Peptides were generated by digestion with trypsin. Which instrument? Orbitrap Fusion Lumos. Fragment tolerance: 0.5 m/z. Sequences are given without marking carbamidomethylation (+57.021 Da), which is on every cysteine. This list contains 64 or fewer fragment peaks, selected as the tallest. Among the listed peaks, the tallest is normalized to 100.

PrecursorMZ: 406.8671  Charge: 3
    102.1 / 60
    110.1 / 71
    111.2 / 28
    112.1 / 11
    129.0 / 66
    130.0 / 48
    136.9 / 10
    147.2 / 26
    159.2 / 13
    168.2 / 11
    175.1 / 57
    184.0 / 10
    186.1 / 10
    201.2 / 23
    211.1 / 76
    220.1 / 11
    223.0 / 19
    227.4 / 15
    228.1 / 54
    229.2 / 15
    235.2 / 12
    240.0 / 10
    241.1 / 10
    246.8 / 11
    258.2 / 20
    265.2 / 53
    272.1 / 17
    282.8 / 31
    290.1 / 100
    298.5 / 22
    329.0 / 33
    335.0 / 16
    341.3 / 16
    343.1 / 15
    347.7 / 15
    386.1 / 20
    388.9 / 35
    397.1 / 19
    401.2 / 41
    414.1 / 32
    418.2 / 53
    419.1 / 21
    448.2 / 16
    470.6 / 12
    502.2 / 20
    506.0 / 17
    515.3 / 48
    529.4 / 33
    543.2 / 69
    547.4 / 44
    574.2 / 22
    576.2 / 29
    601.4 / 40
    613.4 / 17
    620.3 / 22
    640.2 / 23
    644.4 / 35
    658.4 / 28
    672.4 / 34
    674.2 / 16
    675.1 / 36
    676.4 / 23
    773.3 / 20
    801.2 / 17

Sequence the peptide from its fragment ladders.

The precursor m/z of 406.8671 at charge 3+ translates to a neutral mass of 1217.579 Da.

y ladder, read from the C-terminal end, beginning with water plus a proton (19.018):
y1 175.1: +156.1 = R
y2 290.1: +115.0 = D
y3 418.2: +128.1 = K/Q
y4 547.4: +129.2 = E
y5 676.4: +129.0 = E
Intact peptide (MH+) less the final y ion: 542.2 = a stretch that the mass alone does not identify

Here is the b series, read from the N-terminus and starting from a proton (1.007):
b2 228.1: +227.1 = tentatively A + R, or K/Q + V, or L/I + N, order unknown
b3 414.1: +186.0 = W
b4 543.2: +129.1 = E
b5 672.4: +129.2 = E

Putting the steps together: <gap 227.1>WEEE(K/Q)DR. This is not a full sequence.

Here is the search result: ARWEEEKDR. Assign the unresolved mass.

- AR: calculated 227.138, observed 227.1
The whole peptide comes to 1217.579 Da, against 1217.579 measured.

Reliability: 0.99
Peak labels: 175.1 = y1, 290.1 = y2, 418.2 = y3, 547.4 = y4, 676.4 = y5, 574.2 = y8^2, 228.1 = b2, 414.1 = b3, 543.2 = b4, 672.4 = b5, 211.1 = b2-NH3, 272.1 = b4^2 or y2-H2O, 159.2 = immonium W, 419.1 = y3 isotope